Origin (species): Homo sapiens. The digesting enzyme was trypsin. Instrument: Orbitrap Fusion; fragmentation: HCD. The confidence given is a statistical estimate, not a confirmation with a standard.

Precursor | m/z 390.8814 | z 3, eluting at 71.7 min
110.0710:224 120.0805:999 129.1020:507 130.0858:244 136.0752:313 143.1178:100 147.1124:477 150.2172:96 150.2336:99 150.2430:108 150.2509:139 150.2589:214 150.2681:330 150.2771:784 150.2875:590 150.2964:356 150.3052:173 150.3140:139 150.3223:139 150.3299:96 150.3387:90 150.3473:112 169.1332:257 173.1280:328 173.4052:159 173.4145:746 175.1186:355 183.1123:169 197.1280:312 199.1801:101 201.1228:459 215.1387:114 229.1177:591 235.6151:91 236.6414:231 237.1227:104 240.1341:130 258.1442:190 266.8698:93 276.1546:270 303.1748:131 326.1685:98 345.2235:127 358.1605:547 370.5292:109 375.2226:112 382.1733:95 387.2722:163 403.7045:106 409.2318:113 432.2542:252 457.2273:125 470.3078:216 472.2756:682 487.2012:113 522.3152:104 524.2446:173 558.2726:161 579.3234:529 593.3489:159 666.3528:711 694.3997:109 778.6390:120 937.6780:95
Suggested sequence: VEEVELPVEK 99%
PTMs: none | Monoisotopic mass: 1169.6180 Da | Share of listed intensity explained: 29% | Backbone bonds with an ion: 7 of 9 | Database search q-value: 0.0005 | Observed mass: 1169.622 Da | Stretches of unproven order: V1-E2, E5-L6
Peak annotations: {"129.1020": "y1-H2O+", "130.0858": "y1-NH3+", "147.1124": "y1+", "201.1228": "a2+", "229.1177": "b2+", "236.6414": "y4++", "258.1442": "y2-H2O+", "276.1546": "y2+", "326.1685": "internal PVE", "358.1605": "b3+", "375.2226": "y3+", "457.2273": "b4+", "472.2756": "y4+", "487.2012": "internal EEVE"}